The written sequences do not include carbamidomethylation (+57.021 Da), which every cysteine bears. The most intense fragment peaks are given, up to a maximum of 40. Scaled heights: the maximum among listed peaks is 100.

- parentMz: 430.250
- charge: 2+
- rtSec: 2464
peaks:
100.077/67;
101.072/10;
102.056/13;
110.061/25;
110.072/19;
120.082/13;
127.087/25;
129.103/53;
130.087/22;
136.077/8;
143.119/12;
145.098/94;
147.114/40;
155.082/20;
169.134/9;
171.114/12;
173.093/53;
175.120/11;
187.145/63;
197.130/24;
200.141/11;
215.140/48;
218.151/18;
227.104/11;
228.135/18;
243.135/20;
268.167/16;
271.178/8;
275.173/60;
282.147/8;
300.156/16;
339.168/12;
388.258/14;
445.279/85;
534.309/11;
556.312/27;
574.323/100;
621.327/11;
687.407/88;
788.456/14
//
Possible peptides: {"ATLEGLGAK": "firm, 99%"}
Mods: none | Elemental formula: C37H66N10O13 | Backbone bonds with an ion: 8 of 8 | Source protein: Mitochondrial nucleoid protein (CAALFM_C207190CA, Q59Z25) | Measured neutral mass: 858.485 Da
Marked peaks: y1+ +K at 147.114, y2+ +A at 218.151, y3+ +G at 275.173, y4+ +L at 388.258, y5+ +G at 445.279, y6+ +E at 574.323, y7+ +L at 687.407, y8+ +T at 788.456, b2+ +AT at 173.093, y1-H2O+ at 129.103, y1-NH3+ at 130.087, y2-H2O+ at 200.141, y6-H2O+ at 556.312, b2-H2O+ at 155.082, b3-H2O+ at 268.167, a2+ at 145.098, GL-CO internal at 143.119, GL internal at 171.114, TL-CO internal at 187.145, TL-H2O internal at 197.130, TL internal at 215.140, GLG internal at 228.135, LE internal at 243.135, LEG-H2O internal at 282.147, LEG internal at 300.156, immonium E at 102.056

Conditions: The biological material was derived from Candida albicans. Sample conditions: material: isolated mitochondria; extract: FASP trypsin digest. The proteins had been digested by trypsin. For these measurements the instrument was LTQ Orbitrap Elite and fragmentation was done by HCD.